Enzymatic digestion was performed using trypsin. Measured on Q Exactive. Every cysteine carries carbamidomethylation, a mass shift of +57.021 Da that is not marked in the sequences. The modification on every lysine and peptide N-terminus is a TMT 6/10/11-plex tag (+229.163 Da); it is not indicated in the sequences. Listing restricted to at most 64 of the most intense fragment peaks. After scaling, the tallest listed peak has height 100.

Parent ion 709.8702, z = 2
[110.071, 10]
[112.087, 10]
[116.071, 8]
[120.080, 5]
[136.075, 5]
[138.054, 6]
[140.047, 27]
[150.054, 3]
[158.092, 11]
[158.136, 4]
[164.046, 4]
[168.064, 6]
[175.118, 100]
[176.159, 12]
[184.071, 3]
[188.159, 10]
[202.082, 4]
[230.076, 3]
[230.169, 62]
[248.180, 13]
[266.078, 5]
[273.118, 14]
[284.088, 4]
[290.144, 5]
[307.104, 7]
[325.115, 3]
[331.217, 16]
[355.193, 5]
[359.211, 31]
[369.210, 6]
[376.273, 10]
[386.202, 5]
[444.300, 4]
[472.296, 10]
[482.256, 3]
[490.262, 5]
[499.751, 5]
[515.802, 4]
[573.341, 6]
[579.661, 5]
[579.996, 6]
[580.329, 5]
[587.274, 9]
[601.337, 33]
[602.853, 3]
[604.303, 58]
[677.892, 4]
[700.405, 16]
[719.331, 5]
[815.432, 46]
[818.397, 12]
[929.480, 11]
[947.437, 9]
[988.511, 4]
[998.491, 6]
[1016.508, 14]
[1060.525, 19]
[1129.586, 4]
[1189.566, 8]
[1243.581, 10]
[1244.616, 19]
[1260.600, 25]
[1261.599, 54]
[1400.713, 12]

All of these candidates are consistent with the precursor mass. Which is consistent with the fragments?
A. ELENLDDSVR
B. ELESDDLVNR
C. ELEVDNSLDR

Answer: C, ELEVDNSLDR.

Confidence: 0.99
Fragment matches: 112.087 (imm. R-NH3); 158.092 (y1-NH3); 175.118 (y1); 184.071 (NS-H2O internal); 202.082 (NS internal); 230.076 (DN internal); 230.169 (intact tag); 273.118 (y2-NH3); 290.144 (y2); 331.217 (a1); 359.211 (b1); 386.202 (y3-NH3); 444.300 (a2); 472.296 (b2); 490.262 (y4); 573.341 (a3); 587.274 (y5-NH3); 601.337 (b3); 604.303 (y5); 700.405 (b4); 719.331 (y6); 815.432 (b5); 818.397 (y7); 929.480 (b6); 947.437 (y8); 988.511 (a7); 998.491 (b7-H2O); 1016.508 (b7); 1060.525 (y9); 1129.586 (b8); 1244.616 (b9)